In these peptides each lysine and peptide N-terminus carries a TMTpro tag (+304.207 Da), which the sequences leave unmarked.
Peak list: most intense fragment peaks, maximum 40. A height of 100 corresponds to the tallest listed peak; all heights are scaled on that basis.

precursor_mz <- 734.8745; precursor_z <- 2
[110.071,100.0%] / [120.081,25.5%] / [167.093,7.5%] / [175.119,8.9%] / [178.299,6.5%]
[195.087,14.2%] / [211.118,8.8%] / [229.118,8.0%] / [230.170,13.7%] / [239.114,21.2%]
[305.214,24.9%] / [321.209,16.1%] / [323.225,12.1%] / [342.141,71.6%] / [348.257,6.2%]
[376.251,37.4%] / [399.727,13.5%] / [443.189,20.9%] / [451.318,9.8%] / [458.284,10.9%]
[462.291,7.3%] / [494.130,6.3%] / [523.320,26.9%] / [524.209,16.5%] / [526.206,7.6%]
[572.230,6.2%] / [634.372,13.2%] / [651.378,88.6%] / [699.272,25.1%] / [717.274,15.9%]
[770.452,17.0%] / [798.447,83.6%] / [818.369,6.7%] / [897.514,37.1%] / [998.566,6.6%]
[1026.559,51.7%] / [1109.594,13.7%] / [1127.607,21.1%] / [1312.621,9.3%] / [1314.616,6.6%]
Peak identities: 342.141 y_3 | 443.189 y_4 | 572.230 y_5 | 818.369 y_7 | 376.251 b_1 | 523.320 b_2 | 651.378 b_3 | 798.447 b_4 | 897.514 b_5 | 1026.559 b_6 | 1127.607 b_7 | 1109.594 b_7-H2O | 348.257 a_1 | 770.452 a_4 | 998.566 a_6 | 167.093 HG-CO internal | 195.087 HG internal | 211.118 TH-CO internal | 229.118 VE internal | 239.114 TH internal | 110.071 immonium H | 120.081 immonium F | 305.214 intact tag
Matches: {"AFQFVETHGE": "very high"}
Modifications: only the fixed ones
Cleavages seen: 7 of 9
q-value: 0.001
Specificity: one end was not made by the enzyme

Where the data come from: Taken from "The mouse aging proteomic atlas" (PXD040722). Material from Mus musculus was analysed. Digestion protease: trypsin. Analysis was carried out on Orbitrap Fusion Lumos.